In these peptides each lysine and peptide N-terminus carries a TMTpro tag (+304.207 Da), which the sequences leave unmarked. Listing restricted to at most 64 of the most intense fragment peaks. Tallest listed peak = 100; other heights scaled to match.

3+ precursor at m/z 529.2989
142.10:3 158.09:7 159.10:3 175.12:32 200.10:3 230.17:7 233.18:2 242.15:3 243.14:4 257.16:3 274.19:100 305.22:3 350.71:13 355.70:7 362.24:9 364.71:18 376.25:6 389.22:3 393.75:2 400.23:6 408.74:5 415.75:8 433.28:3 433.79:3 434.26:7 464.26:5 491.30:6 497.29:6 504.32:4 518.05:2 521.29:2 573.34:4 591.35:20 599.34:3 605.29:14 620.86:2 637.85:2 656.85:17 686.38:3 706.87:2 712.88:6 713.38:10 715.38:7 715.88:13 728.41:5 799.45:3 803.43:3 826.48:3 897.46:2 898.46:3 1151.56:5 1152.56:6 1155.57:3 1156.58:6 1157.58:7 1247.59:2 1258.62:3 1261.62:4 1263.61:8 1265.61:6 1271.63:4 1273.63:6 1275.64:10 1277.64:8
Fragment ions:
ion	m/z
y1 +R	175.12
y2 +V	274.19
y3 +D	389.22
y5 +SE	605.29
b1 +E	434.26
b2^2+ +K	433.79
b3^2+ +D	491.30
b5^2+ +SE	599.34
b6^2+ +D	656.85
y1-17	158.09
y2-17	257.16
tag ion	305.22
Best match: EKDSEDVR (0.99)
PTMs: only the fixed ones
Precursor mass error: +9.1 ppm
Matched intensity: 41%
Backbone bonds with an ion: 6 of 7
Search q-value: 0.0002
Taxon: Mus musculus

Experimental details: The sample under study is from Mus musculus. enzyme=trypsin. How were the spectra acquired? On Orbitrap Exploris 480, using HCD.